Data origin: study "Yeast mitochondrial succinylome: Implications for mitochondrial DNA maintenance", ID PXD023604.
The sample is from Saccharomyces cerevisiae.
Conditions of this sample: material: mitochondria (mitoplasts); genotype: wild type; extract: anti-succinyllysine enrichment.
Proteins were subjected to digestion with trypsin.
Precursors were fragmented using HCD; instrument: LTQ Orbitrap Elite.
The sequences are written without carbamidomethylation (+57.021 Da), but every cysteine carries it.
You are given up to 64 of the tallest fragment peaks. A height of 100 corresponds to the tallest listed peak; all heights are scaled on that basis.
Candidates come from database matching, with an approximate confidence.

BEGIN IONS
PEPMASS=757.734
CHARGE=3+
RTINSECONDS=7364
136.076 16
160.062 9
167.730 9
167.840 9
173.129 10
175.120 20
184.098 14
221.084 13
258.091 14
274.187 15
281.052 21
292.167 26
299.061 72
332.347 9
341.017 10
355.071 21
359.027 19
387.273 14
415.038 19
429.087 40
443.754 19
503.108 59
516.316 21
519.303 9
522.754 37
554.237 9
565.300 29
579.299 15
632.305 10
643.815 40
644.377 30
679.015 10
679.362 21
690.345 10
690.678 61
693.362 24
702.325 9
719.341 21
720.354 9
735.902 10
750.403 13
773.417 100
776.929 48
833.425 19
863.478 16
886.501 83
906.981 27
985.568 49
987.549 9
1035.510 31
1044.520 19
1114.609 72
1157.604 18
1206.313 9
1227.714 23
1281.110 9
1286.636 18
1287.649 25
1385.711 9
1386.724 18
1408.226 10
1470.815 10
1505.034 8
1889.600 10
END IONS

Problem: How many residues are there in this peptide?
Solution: It has 18 residues.

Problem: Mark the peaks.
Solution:
175.120	y_1
274.187	y_2
387.273	y_3
516.316	y_4
644.377	y_5
773.417	y_6
886.501	y_7
443.754	y_7++
985.568	y_8
1114.609	y_9
1227.714	y_10
776.929	y_12++
292.167	b_2
632.305	b_5
719.341	b_6
1044.520	b_8
522.754	b_8++
1157.604	b_9
579.299	b_9++
1286.636	b_10
643.815	b_10++
1385.711	b_11
693.362	b_11++
136.076	Imm-Y
1287.649	b_10 iso1

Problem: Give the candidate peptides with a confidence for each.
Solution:
  YKDPQSPK[+100.0160]IEVLEQELVR 99%

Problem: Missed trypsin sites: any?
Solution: missed=1; after K2.